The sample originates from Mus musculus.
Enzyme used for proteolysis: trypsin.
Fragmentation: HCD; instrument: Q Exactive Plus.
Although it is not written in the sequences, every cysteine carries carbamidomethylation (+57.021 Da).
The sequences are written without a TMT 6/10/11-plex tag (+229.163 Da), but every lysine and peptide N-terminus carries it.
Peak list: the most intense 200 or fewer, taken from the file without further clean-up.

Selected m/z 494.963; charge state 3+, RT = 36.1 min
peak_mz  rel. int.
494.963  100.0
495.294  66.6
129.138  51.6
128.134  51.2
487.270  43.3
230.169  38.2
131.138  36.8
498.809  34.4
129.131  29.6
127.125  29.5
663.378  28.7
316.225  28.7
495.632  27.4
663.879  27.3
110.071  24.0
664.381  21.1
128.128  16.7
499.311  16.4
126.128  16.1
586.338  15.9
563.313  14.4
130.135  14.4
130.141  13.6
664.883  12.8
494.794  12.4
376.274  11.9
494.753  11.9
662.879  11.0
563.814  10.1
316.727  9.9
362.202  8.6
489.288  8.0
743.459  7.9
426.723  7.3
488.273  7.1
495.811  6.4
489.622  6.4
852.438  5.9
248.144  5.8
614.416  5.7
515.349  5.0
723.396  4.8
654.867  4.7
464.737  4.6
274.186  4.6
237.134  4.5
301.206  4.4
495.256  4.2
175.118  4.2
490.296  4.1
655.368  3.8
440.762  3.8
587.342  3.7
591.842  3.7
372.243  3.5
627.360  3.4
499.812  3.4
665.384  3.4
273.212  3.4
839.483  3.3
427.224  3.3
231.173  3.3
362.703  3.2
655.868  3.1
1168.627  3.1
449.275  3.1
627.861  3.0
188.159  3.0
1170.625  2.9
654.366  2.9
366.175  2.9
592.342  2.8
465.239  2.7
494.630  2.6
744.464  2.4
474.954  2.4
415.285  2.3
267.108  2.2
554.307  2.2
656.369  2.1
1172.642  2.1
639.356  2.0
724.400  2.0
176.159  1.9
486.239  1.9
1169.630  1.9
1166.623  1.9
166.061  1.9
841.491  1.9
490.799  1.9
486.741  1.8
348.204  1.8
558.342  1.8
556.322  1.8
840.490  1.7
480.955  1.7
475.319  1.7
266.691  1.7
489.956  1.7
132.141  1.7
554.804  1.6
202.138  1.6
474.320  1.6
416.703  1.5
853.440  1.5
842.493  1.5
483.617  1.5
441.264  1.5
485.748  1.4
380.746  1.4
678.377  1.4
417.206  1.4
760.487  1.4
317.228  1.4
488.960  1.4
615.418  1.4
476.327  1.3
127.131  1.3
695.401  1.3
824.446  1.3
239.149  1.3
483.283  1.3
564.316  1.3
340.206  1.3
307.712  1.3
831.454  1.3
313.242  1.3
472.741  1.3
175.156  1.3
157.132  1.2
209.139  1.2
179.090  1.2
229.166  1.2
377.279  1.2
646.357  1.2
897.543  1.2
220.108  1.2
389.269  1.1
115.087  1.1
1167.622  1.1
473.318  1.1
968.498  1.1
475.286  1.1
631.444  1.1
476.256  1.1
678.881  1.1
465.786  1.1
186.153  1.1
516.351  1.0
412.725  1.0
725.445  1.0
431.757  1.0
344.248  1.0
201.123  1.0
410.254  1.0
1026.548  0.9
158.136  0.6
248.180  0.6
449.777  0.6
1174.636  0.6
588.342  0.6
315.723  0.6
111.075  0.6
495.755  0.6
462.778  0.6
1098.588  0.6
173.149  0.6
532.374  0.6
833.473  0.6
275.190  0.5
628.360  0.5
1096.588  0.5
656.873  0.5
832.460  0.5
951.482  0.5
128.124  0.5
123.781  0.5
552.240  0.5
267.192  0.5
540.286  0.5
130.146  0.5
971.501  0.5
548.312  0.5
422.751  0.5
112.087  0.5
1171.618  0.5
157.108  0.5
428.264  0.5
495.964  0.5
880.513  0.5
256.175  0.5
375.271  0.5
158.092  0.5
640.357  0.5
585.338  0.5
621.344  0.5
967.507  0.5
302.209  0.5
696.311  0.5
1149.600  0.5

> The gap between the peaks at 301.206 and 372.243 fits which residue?
The gap is 71.037, which matches alanine (A), residue mass 71.037.

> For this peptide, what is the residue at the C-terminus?
It is lysine (K).

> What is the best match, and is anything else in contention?
AADVHEVRK
Estimated confidence: 0.99

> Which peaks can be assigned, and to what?
110.071 (imm H) | 111.075 (imm H M+1) | 112.087 (imm R-NH3) | 126.128 (reporter) | 127.125 (reporter) | 127.131 (reporter) | 128.124 (reporter) | 128.128 (reporter) | 128.134 (reporter) | 129.131 (reporter) | 129.138 (reporter) | 130.135 (reporter) | 130.141 (reporter) | 130.146 (reporter) | 131.138 (reporter) | 132.141 (reporter M+1) | 209.139 (int(VH-CO)) | 230.169 (cleaved tag) | 231.173 (cleaved tag M+1) | 237.134 (int(VH)) | 256.175 (int(VR)) | 266.691 (y2^2+) | 267.108 (int(HE)) | 267.192 (y2^2+ M+1) | 273.212 (a1) | 301.206 (b1) | 302.209 (b1 M+1) | 307.712 (y3-NH3^2+) | 316.225 (y3^2+) | 316.727 (y3^2+ M+1) | 317.228 (y3^2+ M+2) | 344.248 (a2) | 362.202 (b5^2+) | 362.703 (b5^2+ M+1) | 366.175 (int(VHE)) | 372.243 (b2) | 376.274 (y1) | 377.279 (y1 M+1) | 380.746 (y4^2+) | 426.723 (b6^2+) | 427.224 (b6^2+ M+1) | 440.762 (y5-NH3^2+) | 441.264 (y5-NH3^2+ M+1) | 449.275 (y5^2+) | 449.777 (y5^2+ M+1) | 476.256 (b7^2+) | 487.270 (b3) | 488.273 (b3 M+1) | 488.960 (p-H2O^3+) | 489.288 (p-NH3^3+) | 489.622 (p-NH3^3+ M+1) | 489.956 (p-NH3^3+ M+2) | 494.963 (p^3+) | 495.294 (p^3+ M+1) | 495.632 (p^3+ M+2) | 495.964 (p^3+ M+3) | 498.809 (y6^2+) | 499.311 (y6^2+ M+1) | 499.812 (y6^2+ M+2) | 515.349 (y2-NH3) | 516.351 (y2-NH3 M+1) | 532.374 (y2) | 554.307 (b8^2+) | 554.804 (b8^2+ M+1) | 556.322 (y7^2+) | 558.342 (a4) | 586.338 (b4) | 587.342 (b4 M+1) | 588.342 (b4 M+2) | 591.842 (y8^2+) | 592.342 (y8^2+ M+1) | 614.416 (y3-NH3) | 615.418 (y3-NH3 M+1) | 631.444 (y3) | 695.401 (a5) | 723.396 (b5) | 724.400 (b5 M+1) | 743.459 (y4-NH3) | 744.464 (y4-NH3 M+1) | 760.487 (y4) | 824.446 (a6) | 852.438 (b6) | 853.440 (b6 M+1) | 880.513 (y5-NH3) | 897.543 (y5)